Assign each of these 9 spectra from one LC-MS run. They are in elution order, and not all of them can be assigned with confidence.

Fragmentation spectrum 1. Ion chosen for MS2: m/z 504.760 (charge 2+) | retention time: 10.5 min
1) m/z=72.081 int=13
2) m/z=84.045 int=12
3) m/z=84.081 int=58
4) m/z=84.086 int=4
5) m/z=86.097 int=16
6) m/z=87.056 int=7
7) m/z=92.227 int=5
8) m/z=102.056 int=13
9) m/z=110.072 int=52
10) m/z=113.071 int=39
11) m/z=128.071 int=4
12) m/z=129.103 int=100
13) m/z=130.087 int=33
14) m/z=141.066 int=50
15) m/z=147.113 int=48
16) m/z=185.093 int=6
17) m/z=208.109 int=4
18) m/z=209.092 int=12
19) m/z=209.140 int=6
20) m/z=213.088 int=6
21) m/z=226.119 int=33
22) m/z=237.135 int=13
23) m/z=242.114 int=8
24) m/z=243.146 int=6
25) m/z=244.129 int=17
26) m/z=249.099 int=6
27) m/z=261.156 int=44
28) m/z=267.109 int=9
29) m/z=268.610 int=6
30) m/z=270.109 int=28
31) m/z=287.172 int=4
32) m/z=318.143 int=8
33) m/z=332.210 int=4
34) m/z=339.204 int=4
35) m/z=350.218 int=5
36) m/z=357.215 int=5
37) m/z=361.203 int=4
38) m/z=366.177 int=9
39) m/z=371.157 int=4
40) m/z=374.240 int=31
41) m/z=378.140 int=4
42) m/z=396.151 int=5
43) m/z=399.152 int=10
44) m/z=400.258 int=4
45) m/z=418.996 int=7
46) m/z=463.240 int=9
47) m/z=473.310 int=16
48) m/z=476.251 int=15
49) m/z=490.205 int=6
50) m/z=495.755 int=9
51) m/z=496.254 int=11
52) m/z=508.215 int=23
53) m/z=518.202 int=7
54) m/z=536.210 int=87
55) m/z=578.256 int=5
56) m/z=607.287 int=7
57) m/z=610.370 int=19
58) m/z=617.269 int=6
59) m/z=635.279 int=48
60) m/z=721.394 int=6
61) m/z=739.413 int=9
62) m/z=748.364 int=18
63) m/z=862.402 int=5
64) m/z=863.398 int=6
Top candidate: [+26.0157]-GGEEHVLNK
How sure: high, 90%
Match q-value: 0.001; Source protein: Larval serum protein 2 (Lsp2, Q24388); Residues: 244-252; Measured neutral mass: 1007.505 Da
Ions assigned: 72.081 is immonium V; 84.045 is b1; 84.081 is immonium K-NH3; 86.097 is immonium L/I; 87.056 is immonium N; 102.056 is immonium E; 110.072 is immonium H; 113.071 is a2; 129.103 is y1-H2O; 130.087 is y1-NH3; 141.066 is b2; 147.113 is y1; 209.140 is HV-CO internal; 237.135 is HV internal; 242.114 is a3; 243.146 is y2-H2O; 244.129 is y2-NH3; 249.099 is EH-H2O internal; 261.156 is y2; 267.109 is EH internal; 268.610 is b5²⁺; 270.109 is b3; 318.143 is b6²⁺; 350.218 is HVL internal; 357.215 is y3-NH3; 361.203 is y6-H2O²⁺; 366.177 is EHV internal; 371.157 is a4; 374.240 is y3; 378.140 is EEH-H2O internal; 396.151 is EEH internal; 399.152 is b4; 463.240 is y8²⁺; 473.310 is y4; 495.755 is parent-H2O²⁺; 496.254 is parent-H2O²⁺ isotope; 508.215 is a5; 518.202 is b5-H2O; 536.210 is b5; 607.287 is a6; 610.370 is y5; 617.269 is b6-H2O; 635.279 is b6; 721.394 is y6-H2O; 739.413 is y6; 748.364 is b7; 862.402 is b8

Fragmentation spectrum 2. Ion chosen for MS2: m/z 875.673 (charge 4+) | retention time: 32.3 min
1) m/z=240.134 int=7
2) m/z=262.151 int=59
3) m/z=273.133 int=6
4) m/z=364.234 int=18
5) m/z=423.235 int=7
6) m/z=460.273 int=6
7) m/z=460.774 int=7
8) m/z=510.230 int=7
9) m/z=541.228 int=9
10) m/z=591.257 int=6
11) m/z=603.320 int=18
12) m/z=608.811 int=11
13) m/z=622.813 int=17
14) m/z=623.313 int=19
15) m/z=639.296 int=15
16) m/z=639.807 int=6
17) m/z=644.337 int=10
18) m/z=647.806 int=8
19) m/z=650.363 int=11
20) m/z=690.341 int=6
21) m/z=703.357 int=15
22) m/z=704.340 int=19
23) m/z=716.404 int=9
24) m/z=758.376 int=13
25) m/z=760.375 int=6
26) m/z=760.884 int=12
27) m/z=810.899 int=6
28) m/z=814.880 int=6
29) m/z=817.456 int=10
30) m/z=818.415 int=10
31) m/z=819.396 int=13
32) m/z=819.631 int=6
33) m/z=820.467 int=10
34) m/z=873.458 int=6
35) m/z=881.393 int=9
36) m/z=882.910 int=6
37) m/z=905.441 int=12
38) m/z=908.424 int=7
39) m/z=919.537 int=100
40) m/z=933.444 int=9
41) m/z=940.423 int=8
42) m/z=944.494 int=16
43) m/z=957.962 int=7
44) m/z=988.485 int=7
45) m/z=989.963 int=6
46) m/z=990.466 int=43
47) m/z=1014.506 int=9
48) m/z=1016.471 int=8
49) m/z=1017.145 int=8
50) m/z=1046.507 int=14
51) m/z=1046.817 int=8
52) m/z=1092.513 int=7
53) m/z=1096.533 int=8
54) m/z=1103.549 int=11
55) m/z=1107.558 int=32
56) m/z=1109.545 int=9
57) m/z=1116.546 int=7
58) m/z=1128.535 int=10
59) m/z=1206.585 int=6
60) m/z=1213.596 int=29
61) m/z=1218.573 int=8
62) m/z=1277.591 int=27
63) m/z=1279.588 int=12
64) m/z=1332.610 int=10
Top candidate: ILHSHDGIAYHYLVDETEKPQM[+15.9949]FNGPLDSR picked at isotope +1
How sure: very high, 98%
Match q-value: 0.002; Source protein: Hemolectin (Hml, Q9U5D0); Residues: 2160-2189; Measured neutral mass: 3498.663 Da (M+1 peak)
Ions assigned: 262.151 is y2; 364.234 is b3; 622.813 is b11²⁺; 623.313 is b11²⁺ isotope; 639.296 is y11²⁺; 644.337 is y6; 703.357 is b6; 704.340 is b12²⁺; 758.376 is y7; 760.375 is b7; 760.884 is b13²⁺; 873.458 is b8; 882.910 is y15²⁺; 905.441 is y8; 908.424 is y16-CH4SO²⁺; 940.423 is y16²⁺; 944.494 is b9; 957.962 is y17-CH4SO²⁺; 988.485 is y9-CH4SO; 989.963 is y17²⁺; 990.466 is y17²⁺ isotope; 1014.506 is y18-CH4SO²⁺; 1046.507 is y18²⁺; 1107.558 is b10; 1116.546 is y10-CH4SO; 1213.596 is y11-CH4SO; 1277.591 is y11

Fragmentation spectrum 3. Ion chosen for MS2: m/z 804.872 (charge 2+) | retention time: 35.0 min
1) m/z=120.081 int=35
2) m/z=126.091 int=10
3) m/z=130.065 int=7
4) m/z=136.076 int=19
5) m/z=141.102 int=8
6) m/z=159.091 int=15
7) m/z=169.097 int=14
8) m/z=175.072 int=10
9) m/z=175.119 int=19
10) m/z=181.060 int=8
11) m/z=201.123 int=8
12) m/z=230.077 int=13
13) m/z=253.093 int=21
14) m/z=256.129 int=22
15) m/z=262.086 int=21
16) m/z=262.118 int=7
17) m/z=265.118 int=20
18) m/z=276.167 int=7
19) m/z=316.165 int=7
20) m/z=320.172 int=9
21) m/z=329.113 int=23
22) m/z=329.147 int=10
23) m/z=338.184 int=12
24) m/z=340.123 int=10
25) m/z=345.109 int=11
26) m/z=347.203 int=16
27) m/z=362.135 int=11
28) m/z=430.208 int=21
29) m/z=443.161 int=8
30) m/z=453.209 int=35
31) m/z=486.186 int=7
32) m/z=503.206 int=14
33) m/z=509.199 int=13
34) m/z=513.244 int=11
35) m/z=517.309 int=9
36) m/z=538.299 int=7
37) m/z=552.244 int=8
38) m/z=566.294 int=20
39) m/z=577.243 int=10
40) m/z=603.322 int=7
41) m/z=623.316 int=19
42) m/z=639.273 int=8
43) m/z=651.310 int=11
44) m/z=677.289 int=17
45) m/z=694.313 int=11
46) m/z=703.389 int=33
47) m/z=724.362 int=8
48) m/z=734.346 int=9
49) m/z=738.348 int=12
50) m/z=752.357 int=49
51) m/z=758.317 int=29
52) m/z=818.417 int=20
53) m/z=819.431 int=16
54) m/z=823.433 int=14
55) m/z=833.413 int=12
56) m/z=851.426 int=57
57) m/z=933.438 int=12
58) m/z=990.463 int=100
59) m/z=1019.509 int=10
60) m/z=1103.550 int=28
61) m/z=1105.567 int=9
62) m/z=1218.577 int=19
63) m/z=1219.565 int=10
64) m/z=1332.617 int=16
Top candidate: LSHDLGEVPAFNM[+15.9949]Y
How sure: very high, 99%
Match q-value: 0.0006; Source protein: Larval serum protein 2 (Lsp2, Q24388); Residues: 275-288; Measured neutral mass: 1607.729 Da; Cleavage: one end was not made by the enzyme
Ions assigned: 120.081 is immonium F; 136.076 is immonium Y; 201.123 is b2; 265.118 is y2-CH4SO; 316.165 is PAF internal; 320.172 is b3-H2O; 329.113 is y2; 338.184 is b3; 340.123 is SHD internal; 430.208 is PAFN internal; 443.161 is y3; 453.209 is b4; 538.299 is a5; 566.294 is b5; 577.243 is PAFNM[+15.9949] internal; 623.316 is b6; 724.362 is a7; 734.346 is b7-H2O; 752.357 is b7; 758.317 is y6; 823.433 is a8; 833.413 is b8-H2O; 851.426 is b8; 1019.509 is b10

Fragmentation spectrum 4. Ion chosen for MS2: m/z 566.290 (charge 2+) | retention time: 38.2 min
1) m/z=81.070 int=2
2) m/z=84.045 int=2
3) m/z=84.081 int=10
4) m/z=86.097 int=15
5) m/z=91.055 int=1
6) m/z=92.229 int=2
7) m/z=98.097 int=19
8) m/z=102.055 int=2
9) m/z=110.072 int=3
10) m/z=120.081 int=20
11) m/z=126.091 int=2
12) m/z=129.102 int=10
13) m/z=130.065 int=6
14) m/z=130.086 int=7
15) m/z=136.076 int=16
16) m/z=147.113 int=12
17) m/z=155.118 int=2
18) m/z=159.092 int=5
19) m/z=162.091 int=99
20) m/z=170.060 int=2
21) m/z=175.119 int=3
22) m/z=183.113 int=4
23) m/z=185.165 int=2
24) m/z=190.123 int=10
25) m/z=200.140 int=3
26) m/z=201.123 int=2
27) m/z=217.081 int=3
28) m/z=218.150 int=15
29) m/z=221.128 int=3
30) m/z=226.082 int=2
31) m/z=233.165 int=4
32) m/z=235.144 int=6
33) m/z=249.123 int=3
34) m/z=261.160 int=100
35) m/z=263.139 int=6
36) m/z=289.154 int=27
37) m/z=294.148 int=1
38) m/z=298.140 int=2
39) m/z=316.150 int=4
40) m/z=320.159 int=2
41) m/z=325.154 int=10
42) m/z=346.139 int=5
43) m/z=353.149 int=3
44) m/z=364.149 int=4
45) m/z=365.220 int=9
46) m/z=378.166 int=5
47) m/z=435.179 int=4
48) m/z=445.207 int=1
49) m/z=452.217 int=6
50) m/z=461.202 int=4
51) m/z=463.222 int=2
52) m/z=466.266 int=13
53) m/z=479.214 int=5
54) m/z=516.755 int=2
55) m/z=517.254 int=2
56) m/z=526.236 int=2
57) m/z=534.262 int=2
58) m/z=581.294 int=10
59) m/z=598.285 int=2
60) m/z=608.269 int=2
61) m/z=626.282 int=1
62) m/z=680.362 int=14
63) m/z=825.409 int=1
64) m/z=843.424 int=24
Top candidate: [+26.0157]-VYYVDTFAK
How sure: moderate, 75%
Measured neutral mass: 1130.565 Da
Ions assigned: 84.081 is immonium K-NH3; 98.097 is a1; 120.081 is immonium F; 126.091 is b1; 129.102 is y1-H2O; 130.086 is y1-NH3; 136.076 is immonium Y; 147.113 is y1; 200.140 is y2-H2O; 201.123 is y2-NH3; 217.081 is DT internal; 218.150 is y2; 221.128 is TF-CO internal; 235.144 is YV-CO internal; 249.123 is TF internal; 261.160 is a2; 263.139 is YV internal; 289.154 is b2; 298.140 is VDT-H2O internal; 316.150 is VDT internal; 320.159 is TFA internal; 346.139 is DTF-H2O internal; 364.149 is DTF internal; 365.220 is y3; 378.166 is YVD internal; 452.217 is b3; 463.222 is VDTF internal; 466.266 is y4; 479.214 is YVDT internal; 581.294 is y5; 680.362 is y6; 825.409 is y7-H2O; 843.424 is y7

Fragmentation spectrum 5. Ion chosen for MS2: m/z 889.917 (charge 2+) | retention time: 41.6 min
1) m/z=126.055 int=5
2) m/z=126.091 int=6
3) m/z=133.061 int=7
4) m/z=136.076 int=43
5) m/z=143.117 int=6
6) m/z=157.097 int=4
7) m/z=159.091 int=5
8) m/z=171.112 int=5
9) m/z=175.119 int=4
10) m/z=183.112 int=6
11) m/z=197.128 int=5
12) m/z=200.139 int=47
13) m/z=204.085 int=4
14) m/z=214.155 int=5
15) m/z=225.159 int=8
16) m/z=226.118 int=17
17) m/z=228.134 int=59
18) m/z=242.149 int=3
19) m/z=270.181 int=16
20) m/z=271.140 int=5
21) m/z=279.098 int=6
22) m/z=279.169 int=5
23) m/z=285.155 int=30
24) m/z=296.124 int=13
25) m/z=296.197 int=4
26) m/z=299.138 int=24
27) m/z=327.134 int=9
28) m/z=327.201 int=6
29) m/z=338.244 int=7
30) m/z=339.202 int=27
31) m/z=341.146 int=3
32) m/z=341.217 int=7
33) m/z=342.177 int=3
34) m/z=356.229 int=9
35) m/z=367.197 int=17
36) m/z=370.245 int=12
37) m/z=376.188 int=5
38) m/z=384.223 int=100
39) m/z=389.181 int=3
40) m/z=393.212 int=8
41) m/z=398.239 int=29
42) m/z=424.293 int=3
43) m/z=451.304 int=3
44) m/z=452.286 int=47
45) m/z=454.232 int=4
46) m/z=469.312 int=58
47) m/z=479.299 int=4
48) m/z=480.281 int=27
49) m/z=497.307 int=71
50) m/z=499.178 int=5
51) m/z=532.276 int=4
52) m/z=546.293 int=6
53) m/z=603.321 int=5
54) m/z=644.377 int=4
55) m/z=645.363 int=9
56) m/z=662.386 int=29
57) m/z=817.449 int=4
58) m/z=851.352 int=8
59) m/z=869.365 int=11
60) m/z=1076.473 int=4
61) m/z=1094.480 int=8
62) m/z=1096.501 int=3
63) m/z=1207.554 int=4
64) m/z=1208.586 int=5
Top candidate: QIEYGYDPQLIYYN
How sure: low, 60%
Measured neutral mass: 1777.819 Da
Ions assigned: 133.061 is y1; 136.076 is immonium Y; 214.155 is a2; 242.149 is b2; 279.098 is y2-NH3; 296.124 is y2; 851.352 is b7-H2O; 869.365 is b7; 1076.473 is b9-H2O; 1094.480 is b9; 1207.554 is b10

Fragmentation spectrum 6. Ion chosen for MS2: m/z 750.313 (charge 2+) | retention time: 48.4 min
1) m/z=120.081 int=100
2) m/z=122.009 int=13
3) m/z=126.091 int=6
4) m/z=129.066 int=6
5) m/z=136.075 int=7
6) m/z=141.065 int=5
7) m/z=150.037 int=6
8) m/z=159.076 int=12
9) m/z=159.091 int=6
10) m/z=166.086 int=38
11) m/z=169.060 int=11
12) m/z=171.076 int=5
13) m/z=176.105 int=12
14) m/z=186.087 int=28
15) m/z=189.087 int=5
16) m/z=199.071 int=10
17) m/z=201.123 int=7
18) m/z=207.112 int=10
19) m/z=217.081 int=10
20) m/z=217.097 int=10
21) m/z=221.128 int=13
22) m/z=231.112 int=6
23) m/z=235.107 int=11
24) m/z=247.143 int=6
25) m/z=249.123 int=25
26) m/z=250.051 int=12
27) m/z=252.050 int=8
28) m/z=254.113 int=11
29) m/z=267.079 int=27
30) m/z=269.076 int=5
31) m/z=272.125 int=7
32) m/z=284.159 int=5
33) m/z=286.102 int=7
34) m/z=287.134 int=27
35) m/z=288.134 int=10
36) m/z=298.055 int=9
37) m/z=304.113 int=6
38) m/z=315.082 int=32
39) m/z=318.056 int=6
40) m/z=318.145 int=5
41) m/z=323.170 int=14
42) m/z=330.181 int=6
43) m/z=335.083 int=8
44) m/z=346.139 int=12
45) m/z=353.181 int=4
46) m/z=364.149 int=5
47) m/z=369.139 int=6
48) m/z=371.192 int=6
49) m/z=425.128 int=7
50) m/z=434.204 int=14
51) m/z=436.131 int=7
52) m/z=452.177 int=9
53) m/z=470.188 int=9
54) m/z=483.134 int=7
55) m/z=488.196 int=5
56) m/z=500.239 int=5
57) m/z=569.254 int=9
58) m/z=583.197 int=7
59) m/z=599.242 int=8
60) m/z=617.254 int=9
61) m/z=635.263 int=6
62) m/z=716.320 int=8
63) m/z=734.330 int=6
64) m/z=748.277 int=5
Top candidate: FSESTTVFTGQC[+45.9877]F
How sure: high, 85%
Source protein: Avidin (AVD, P02701); Residues: 96-108; Measured neutral mass: 1498.611 Da
Ions assigned: 120.081 is immonium F; 166.086 is y1; 207.112 is a2; 217.097 is b2-H2O; 235.107 is b2; 286.102 is SES-H2O internal; 287.134 is TGQ internal; 304.113 is SES internal; 315.082 is y2; 335.083 is GQC[+45.9877] internal; 346.139 is b3-H2O; 364.149 is b3; 425.128 is y3-H2O; 434.204 is FTGQ internal; 436.131 is TGQC[+45.9877] internal; 483.134 is y4-NH3; 583.197 is y5-H2O; 635.263 is b6-H2O; 734.330 is b7-H2O; 748.277 is y6

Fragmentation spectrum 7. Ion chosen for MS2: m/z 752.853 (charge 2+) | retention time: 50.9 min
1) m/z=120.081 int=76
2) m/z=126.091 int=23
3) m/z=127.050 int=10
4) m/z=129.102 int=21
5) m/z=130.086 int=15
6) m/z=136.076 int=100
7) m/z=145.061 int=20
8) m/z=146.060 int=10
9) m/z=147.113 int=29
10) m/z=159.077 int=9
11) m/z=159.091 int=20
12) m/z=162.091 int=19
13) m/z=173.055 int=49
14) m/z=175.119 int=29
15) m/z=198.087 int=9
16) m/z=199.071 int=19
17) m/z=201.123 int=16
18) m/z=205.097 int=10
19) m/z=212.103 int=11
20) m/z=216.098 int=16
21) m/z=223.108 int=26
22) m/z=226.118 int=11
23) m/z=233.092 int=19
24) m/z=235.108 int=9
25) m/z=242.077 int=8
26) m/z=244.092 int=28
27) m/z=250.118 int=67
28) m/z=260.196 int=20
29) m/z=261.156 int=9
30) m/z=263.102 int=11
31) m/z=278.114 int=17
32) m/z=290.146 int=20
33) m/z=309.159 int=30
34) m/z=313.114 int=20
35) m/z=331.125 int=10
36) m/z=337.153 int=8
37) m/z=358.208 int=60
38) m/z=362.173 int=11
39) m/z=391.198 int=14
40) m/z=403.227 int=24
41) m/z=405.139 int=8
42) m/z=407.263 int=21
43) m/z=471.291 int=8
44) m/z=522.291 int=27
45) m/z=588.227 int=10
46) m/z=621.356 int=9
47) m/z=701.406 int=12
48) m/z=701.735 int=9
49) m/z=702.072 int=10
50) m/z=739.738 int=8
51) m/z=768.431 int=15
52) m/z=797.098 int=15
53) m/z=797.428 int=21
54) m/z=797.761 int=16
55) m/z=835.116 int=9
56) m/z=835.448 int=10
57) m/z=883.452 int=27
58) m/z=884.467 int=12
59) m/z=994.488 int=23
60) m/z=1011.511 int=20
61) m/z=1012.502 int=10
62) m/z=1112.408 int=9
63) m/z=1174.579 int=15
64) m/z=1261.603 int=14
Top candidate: N[+0.9840]GASYQDFVDFLK
How sure: very high, 98%
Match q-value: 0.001; Source protein: Tiggrin (Tig, Q9VMD9); Residues: 1457-1469; Measured neutral mass: 1503.691 Da
Ions assigned: 120.081 is immonium F; 129.102 is y1-H2O; 130.086 is y1-NH3; 136.076 is immonium Y; 145.061 is a2; 147.113 is y1; 159.077 is AS internal; 173.055 is b2; 216.098 is a3; 235.108 is DF-CO internal; 244.092 is b3; 260.196 is y2; 263.102 is DF internal; 313.114 is b4-H2O; 331.125 is b4; 362.173 is DFV internal; 407.263 is y3; 522.291 is y4; 621.356 is y5; 768.431 is y6; 883.452 is y7; 994.488 is y8-NH3; 1011.511 is y8; 1174.579 is y9; 1261.603 is y10

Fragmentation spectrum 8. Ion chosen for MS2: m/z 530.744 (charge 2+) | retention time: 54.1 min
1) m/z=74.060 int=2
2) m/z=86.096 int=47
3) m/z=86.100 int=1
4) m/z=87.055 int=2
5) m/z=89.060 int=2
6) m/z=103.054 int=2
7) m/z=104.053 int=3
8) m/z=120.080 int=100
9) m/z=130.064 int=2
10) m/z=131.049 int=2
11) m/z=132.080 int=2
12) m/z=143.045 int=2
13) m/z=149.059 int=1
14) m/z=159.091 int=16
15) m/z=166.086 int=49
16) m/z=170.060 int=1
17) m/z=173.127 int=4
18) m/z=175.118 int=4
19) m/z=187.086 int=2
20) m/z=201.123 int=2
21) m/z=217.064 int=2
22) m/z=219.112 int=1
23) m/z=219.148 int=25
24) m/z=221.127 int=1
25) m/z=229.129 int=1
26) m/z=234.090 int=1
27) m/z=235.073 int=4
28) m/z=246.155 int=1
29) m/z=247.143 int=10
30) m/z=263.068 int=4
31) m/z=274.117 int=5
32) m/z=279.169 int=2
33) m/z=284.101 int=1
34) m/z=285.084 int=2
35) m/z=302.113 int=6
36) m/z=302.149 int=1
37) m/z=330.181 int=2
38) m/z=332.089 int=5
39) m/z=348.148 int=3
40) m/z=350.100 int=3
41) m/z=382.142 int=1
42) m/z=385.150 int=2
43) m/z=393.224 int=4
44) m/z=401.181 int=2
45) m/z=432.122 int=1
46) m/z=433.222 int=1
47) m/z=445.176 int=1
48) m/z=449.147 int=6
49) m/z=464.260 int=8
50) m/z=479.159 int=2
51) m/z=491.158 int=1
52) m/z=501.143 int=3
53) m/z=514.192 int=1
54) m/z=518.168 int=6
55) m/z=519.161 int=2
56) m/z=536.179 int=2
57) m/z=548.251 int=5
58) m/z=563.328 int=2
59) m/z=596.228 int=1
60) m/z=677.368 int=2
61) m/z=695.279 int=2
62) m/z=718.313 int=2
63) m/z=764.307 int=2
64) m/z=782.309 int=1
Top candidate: FVWDM[+15.9949]SLF
How sure: very high, 99%
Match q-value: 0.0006; Source protein: Larval serum protein 1 beta chain (Lsp1beta, P11996); Residues: 552-559; Measured neutral mass: 1059.473 Da; Cleavage: one end was not made by the enzyme
Ions assigned: 86.096 is immonium L/I; 104.053 is immonium M; 120.080 is immonium F; 159.091 is immonium W; 166.086 is y1; 173.127 is SL-CO internal; 201.123 is SL internal; 217.064 is M[+15.9949]S-H2O internal; 219.148 is a2; 235.073 is M[+15.9949]S internal; 247.143 is b2; 263.068 is DM[+15.9949] internal; 274.117 is WD-CO internal; 279.169 is y2; 302.113 is WD internal; 332.089 is DM[+15.9949]S-H2O internal; 350.100 is DM[+15.9949]S internal; 401.181 is VWD internal; 433.222 is b3; 449.147 is WDM[+15.9949] internal; 536.179 is WDM[+15.9949]S internal; 548.251 is b4; 695.279 is b5; 718.313 is b6-CH4SO; 764.307 is b6-H2O; 782.309 is b6

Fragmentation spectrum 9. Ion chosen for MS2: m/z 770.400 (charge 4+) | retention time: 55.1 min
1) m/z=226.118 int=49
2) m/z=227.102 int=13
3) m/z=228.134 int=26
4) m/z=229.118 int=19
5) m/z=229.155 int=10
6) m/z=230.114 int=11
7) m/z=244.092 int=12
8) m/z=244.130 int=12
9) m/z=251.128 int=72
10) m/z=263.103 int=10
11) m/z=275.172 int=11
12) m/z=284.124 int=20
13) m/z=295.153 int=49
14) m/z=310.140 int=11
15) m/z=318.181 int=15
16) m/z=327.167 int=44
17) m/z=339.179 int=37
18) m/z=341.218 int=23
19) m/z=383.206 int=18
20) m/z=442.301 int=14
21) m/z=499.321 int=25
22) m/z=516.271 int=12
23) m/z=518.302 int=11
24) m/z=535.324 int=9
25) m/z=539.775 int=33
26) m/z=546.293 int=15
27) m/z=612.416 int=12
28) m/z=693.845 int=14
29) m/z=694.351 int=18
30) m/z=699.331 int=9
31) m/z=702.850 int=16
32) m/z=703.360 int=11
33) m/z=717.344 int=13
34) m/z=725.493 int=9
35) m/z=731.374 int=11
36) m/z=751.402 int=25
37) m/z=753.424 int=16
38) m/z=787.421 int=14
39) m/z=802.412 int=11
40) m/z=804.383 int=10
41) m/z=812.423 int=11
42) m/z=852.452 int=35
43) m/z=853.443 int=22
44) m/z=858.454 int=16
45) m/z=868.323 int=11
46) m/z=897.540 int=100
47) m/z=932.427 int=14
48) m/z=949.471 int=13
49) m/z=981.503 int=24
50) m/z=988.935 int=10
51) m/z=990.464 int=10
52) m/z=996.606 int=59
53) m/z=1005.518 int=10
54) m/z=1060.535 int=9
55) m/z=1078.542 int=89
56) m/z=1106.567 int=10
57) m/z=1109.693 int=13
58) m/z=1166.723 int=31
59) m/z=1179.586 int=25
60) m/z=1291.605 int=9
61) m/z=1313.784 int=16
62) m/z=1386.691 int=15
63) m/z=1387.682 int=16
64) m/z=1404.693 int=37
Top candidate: ATELTNSLFDQINILPQTPETSEFLQK picked at isotope +1
How sure: high, 90%
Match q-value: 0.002; Source protein: Apolipophorins (apolpp, Q9V496); Residues: 2652-2678; Measured neutral mass: 3077.571 Da (M+1 peak)
Ions assigned: 275.172 is y2; 284.124 is b3-H2O; 327.167 is PQT internal; 341.218 is INI internal; 516.271 is b5; 518.302 is y4-NH3; 535.324 is y4; 539.775 is y9²⁺; 693.845 is y12-H2O²⁺; 694.351 is y12-NH3²⁺; 699.331 is b7-H2O; 702.850 is y12²⁺; 717.344 is b7; 751.402 is y6; 812.423 is b8-H2O; 852.452 is y7; 981.503 is y8; 1060.535 is y9-H2O; 1078.542 is y9; 1179.586 is y10; 1386.691 is y12-H2O; 1387.682 is y12-NH3; 1404.693 is y12

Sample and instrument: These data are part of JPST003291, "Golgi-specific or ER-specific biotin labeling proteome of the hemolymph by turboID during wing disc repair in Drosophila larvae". The specimen is from Drosophila melanogaster. Experimental condition: material: larval hemolymph; genotype: fat body Mgat2-V5-TurboID (Golgi-targeted); treatment: wing disc ablation. Proteins were proteolysed with trypsin. Fragmentation was carried out by HCD, with Q Exactive as the instrument.